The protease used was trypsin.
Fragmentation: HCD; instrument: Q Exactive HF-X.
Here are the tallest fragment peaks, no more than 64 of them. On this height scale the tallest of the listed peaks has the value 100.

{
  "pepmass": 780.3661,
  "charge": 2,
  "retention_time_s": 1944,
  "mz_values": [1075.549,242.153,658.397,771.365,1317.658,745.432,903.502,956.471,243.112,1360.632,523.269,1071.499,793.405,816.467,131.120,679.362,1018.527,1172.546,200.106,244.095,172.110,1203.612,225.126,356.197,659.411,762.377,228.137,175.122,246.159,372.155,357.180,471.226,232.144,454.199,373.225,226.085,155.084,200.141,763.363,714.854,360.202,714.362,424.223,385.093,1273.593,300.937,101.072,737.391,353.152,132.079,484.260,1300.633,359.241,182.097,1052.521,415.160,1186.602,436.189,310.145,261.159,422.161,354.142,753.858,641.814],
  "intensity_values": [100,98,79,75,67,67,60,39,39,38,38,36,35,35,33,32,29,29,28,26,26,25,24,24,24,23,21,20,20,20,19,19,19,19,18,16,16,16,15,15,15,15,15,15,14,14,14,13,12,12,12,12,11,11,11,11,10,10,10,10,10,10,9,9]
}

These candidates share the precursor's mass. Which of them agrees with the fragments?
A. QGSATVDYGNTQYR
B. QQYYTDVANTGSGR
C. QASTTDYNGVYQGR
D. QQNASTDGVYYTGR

Pick C, QASTTDYNGVYQGR. How many b and y ions does each candidate match? 1 for A, 2 for B, 12 for C and 2 for D.

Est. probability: 99%
Identified fragments: 771.365 [p-H2O^2], 956.471 [y8], 1360.632 [y12], 523.269 [y4], 1071.499 [y9], 793.405 [y7], 679.362 [y6], 1172.546 [y10], 200.106 [b2], 172.110 [a2], 175.122 [y1], 471.226 [b5-H2O], 232.144 [y2], 360.202 [y3], 1273.593 [y11], 101.072 [a1], 182.097 [b2-H2O]
Likely interfering peptide: IQNQGDSASPTTLAR (2+), giving 242.153 [b2], 246.159 [y2], 356.197 [b3], 484.260 [b4], 658.397 [y6], 745.432 [y7], 816.467 [y8], 903.502 [y9], 1018.527 [y10], 1075.549 [y11], 1203.612 [y12], 1317.658 [y13]